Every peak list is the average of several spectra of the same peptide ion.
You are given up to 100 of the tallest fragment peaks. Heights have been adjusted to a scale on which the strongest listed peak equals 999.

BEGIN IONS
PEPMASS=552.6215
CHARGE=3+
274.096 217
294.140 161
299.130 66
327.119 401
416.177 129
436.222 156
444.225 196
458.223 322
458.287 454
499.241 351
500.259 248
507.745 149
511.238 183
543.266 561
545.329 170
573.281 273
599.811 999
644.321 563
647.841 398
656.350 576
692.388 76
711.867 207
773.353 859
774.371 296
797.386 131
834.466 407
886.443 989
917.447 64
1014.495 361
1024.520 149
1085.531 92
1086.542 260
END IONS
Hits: {"AGSELLAQLEAHFNR": "99%"}
Calculated monoisotopic mass: 1654.8427 Da; Bond coverage: 9 of 14
Identified fragments:
274.096,internal-GSE
327.119,b4-H2O+
436.222,y3+
458.223,b5+
499.241,y8-NH3++
507.745,y8++
543.266,y9++
573.281,y4+
599.811,y10++
644.321,y5+
647.841,y11-NH3++
656.350,y11++
711.867,y12-H2O++
773.353,y6+
886.443,y7+
1014.495,y8+
1085.531,y9+

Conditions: The sample was obtained from Zea mays. MS/MS fragmentation: CID.